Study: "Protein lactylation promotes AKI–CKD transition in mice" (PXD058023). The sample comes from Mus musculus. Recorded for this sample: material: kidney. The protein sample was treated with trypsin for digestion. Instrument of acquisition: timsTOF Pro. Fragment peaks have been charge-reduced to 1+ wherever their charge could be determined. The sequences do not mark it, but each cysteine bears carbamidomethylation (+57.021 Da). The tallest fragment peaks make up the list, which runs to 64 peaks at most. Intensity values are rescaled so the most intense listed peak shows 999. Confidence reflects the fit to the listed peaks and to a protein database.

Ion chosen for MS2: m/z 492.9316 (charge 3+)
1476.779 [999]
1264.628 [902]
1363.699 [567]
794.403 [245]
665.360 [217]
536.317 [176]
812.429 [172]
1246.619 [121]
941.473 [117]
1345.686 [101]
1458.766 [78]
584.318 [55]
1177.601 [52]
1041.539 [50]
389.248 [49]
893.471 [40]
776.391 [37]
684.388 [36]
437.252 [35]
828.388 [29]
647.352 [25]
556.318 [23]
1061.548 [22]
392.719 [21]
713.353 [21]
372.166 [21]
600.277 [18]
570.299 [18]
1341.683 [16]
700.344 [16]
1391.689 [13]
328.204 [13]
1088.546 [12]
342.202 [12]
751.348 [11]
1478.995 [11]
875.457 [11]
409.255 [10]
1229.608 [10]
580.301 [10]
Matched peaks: y2 +K[hydroxyisobutyryl]R 389.248, y3 +F 536.317, y4 +E 665.360, y5 +E 794.403, y6 +V 893.471, y8 +HF 1177.601, y9 +S 1264.628, y10 +V 1363.699, b4 437.252, b5 +F 584.318, b6(2+) +V 342.202, b7 +E 812.429, b8 +E 941.473, b9 +F 1088.546, y4-H2O 647.352, y5-H2O 776.391, y6-H2O 875.457, y8-H2O(2+) 580.301, y9-H2O 1246.619, y10-H2O 1345.686, a4 409.255, precursor 1476.779, SHF internal 372.166
Best hit: LVSHFVEEFK[hydroxyisobutyryl]R
How sure: 0.90
Formula: C69H105N17O19
Theoretical neutral mass: 1475.7773 Da
Bond coverage: 9 of 10
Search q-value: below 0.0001
Neutral mass: 1475.773 Da